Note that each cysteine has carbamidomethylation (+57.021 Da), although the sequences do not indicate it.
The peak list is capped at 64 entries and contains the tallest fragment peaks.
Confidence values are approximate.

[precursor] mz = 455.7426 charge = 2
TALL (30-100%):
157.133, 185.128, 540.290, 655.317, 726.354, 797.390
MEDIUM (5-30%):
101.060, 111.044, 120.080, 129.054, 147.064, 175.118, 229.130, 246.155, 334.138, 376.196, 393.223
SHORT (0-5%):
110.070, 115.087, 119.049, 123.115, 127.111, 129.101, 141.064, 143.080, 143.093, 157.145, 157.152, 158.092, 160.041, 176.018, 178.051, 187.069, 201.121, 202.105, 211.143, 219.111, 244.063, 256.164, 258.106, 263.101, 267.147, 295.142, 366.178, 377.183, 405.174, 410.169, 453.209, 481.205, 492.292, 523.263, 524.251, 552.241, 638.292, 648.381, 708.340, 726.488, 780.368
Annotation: 175.118 [y1] | 246.155 [y2] | 393.223 [y3] | 540.290 [y4] | 655.317 [y5] | 726.354 [y6] | 797.390 [y7] | 185.128 [b2] | 256.164 [b3] | 158.092 [y1-17] | 229.130 [y2-17] | 376.196 [y3-17] | 523.263 [y4-17] | 638.292 [y5-17] | 708.340 [y6-18] | 780.368 [y7-17] | 157.133 [a2] | 115.087 [AA-28 internal] | 143.080 [AA internal] | 187.069 [AD internal] | 219.111 [FA internal] | 258.106 [AAD internal] | 263.101 [DF internal] | 267.147 [FF-28 internal] | 295.142 [FF internal] | 334.138 [ADF internal] | 366.178 [FFA internal] | 405.174 [AADF internal] | 410.169 [DFF internal] | 481.205 [ADFF internal] | 120.080 [imm. F]
Sequence: IAADFFAR
Reliability: confident, 99%
PTMs: none; Elemental formula: C43H63N11O11; Precursor error: -0.2 ppm; Cleavages seen: 7 of 7; Species: Dictyostelium discoideum; Stretches of unproven order: none

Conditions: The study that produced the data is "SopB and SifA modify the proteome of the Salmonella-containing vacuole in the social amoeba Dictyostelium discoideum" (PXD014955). The study covers Dictyostelium discoideum and Salmonella enterica subsp. enterica serovar Typhimurium str. 14028S. Experimental condition: fraction: gel slice 7. Enzymatic digestion was performed using trypsin. Mass spectrometer: Q Exactive. Fragmentation method: HCD.